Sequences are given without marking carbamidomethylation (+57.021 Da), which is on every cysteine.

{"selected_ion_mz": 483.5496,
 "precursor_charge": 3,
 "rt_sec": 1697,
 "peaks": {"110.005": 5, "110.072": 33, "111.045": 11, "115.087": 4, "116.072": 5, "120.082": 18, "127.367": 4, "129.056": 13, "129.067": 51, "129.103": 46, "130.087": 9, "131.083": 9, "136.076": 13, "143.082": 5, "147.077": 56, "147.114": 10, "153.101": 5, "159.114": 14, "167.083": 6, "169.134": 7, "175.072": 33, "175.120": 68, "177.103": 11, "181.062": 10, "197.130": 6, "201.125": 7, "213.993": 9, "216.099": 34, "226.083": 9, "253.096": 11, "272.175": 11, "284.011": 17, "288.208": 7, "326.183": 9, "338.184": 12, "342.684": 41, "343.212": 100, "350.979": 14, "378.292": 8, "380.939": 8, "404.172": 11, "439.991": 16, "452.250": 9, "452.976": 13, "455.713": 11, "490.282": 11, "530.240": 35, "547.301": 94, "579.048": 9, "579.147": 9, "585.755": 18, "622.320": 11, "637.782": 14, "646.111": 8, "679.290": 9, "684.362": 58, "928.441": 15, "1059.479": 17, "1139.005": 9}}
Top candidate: SSSQMEDHGFPAR - 99%
Modifications: none; Molecular formula: C59H89N19O22S; Error: +8.2 ppm; Explained intensity: 60%; Bonds covered: 8 of 12; From protein: Uncharacterized protein C10orf55 (C10orf55, Q5SWW7); Observed mass: 1447.627 Da; Stretches of unproven order: S3-Q4, E6-D7, P11-A12
Identified fragments:
  110.072 immonium H
  120.082 immonium F
  147.077 a2
  175.072 b2
  175.120 y1
  216.099 int SQ
  253.096 int DH
  326.183 y3-NH3
  342.684 y6²⁺
  343.212 y3
  455.713 y8-H2O²⁺
  490.282 y4
  530.240 y9²⁺
  547.301 y5
  585.755 y10-NH3²⁺
  637.782 y11²⁺
  684.362 y6
  928.441 y8
  1059.479 y9

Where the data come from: The sample was obtained from Homo sapiens. The technique used to fragment the peptides was HCD.